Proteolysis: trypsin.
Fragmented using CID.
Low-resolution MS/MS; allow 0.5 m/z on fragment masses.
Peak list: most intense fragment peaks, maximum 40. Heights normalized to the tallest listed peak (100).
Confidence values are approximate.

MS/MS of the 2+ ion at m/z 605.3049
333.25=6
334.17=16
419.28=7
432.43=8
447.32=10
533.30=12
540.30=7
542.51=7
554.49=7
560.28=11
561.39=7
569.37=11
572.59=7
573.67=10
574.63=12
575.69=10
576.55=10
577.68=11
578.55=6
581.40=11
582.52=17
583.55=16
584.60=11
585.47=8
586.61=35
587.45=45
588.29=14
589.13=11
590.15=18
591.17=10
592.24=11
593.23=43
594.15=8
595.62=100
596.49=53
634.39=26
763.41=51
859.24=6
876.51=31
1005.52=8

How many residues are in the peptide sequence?
11 residues.

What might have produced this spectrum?
FGEIETTVEGK
Probability: 0.99

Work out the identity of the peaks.
- y7, 763.41
- y8, 876.51
- y6, 634.39
- b3, 334.17
- y5, 533.30
- b4, 447.32
- y9, 1005.52
- y4, 432.43
- a4, 419.28
- y3, 333.25

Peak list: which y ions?
y3, y4, y5, y6, y7, y8 and y9.

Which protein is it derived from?
CARD domain-containing protein (A0A8W8LDB1), residues 1420 to 1430; the same sequence is also encoded elsewhere (other genes: 2).

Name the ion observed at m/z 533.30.
m/z 533.30 is assigned as y5, that is, the last 5 residues (TVEGK), charge 1+.